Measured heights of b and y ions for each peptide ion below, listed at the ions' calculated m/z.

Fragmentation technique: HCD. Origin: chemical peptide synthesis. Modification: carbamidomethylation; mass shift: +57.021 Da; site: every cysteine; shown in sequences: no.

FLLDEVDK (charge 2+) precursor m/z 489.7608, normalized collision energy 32
147.113 : 5 y1, 261.160 : 23 b2, 262.140 : 24 y2, 361.208 : 12 y3, 489.271 : 6 b4, 490.251 : 20 y4, 605.278 : 30 y5, 718.362 : 100 y6,
831.446 : 21 y7

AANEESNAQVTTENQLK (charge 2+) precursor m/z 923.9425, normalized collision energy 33
143.081 : 18 b2, 147.113 : 11 y1, 257.124 : 34 b3, 260.197 : 18 y2, 386.167 : 27 b4, 388.255 : 13 y3, 502.298 : 48 y4, 515.210 : 13 b5,
602.242 : 5 b6, 631.341 : 25 y5, 716.285 : 6 b7, 732.389 : 46 y6, 787.322 : 15 b8, 833.436 : 100 y7, 932.505 : 58 y8, 1014.449 : 2 b10,
1060.563 : 33 y9, 1131.600 : 31 y10, 1245.643 : 20 y11, 1332.675 : 36 y12, 1461.718 : 13 y13, 1590.761 : 4 y14

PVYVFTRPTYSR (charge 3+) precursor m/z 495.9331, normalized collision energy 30
175.119 : 8 y1, 197.128 : 18 b2, 360.192 : 6 b3, 390.212 : 6 y6^2+, 440.735 : 5 y7^2+, 459.260 : 1 b4, 514.270 : 17 y8^2+, 563.804 : 21 y9^2+,
623.315 : 4 y5, 645.336 : 100 y10^2+, 694.870 : 27 y11^2+, 779.416 : 4 y6, 880.464 : 1 y7, 1027.532 : 1 y8

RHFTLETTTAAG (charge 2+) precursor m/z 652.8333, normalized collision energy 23
147.076 : 12 y2, 218.114 : 10 y3, 294.167 : 5 b2, 319.161 : 8 y4, 420.209 : 2 y5, 441.236 : 5 b3, 443.233 : 10 b7^2+, 493.756 : 15 b8^2+,
521.257 : 5 y6, 542.283 : 5 b4, 544.280 : 40 b9^2+, 579.799 : 83 b10^2+, 615.317 : 100 b11^2+, 655.367 : 10 b5, 784.410 : 15 b6, 885.458 : 10 b7,
986.505 : 12 b8, 1087.553 : 12 b9, 1158.590 : 12 b10